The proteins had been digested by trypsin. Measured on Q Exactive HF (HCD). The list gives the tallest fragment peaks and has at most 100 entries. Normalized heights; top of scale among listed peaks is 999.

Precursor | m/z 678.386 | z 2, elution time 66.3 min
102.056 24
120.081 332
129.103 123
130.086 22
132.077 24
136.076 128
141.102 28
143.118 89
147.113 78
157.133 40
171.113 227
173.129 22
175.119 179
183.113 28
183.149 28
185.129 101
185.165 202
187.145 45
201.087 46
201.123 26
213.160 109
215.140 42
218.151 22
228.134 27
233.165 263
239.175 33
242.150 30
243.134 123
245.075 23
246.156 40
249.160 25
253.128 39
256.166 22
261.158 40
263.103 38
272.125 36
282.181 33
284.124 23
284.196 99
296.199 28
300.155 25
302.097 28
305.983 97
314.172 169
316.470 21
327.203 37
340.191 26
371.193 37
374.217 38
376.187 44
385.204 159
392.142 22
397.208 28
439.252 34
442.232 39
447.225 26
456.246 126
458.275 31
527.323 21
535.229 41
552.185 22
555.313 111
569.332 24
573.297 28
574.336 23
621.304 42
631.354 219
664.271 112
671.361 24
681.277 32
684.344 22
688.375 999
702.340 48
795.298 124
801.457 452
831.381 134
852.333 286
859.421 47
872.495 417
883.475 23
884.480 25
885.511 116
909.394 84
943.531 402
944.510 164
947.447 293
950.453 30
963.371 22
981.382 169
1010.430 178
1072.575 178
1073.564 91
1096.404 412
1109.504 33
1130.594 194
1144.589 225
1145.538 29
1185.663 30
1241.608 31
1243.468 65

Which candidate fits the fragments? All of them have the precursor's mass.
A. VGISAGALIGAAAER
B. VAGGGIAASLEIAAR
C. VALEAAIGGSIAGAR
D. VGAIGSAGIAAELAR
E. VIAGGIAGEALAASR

C, peptide VALEAAIGGSIAGAR. b and y ions matched in the spectrum: 1 for A, 5 for B, 14 for C, 3 for D and 4 for E.

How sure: almost certain
Peak annotations: 102.056 imm(E), 143.118 a2, 171.113 b2, 175.119 y1, 228.134 int. IGG, 242.150 int. AIG, 246.156 y2, 256.166 int. AAI, 272.125 int. EAA, 284.196 b3, 314.172 int. ALE, 374.217 y4, 527.323 a6, 555.313 b6, 574.336 y6, 631.354 y7, 688.375 y8, 801.457 y9, 872.495 y10, 943.531 y11, 1072.575 y12, 1185.663 y13